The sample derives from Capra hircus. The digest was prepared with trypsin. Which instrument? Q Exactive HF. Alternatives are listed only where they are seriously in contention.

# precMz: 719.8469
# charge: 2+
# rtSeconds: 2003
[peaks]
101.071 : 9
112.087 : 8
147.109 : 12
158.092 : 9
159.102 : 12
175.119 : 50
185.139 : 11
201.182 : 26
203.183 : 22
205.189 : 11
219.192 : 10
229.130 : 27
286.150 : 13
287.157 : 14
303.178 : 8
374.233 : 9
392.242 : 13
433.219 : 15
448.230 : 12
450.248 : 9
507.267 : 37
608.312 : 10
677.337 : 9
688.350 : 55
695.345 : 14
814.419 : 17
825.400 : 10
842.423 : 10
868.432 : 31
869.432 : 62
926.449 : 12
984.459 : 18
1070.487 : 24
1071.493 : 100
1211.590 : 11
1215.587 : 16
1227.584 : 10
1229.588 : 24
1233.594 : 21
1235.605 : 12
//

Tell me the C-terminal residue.
Residue: arginine (R).

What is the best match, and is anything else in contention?
[+304.2054]-SDTSFM[+15.9949]FQR, 0.99

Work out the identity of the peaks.
101.071  immonium Q
112.087  immonium R-NH3
158.092  y1-NH3
175.119  y1
286.150  y2-NH3
303.178  y2
392.242  b1
433.219  y3-NH3
450.248  y3
507.267  b2
608.312  b3
677.337  b4-H2O
695.345  b4
814.419  a5
842.423  b5
868.432  y7-CH4SO

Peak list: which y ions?
y1, y2 and y3.

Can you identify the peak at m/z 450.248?
The peak at m/z 450.248 is y3: the last 3 residues (FQR), charge 1+.

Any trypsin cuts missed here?
Missed sites: 0.

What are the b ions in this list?
b1, b2, b3, b4 and b5.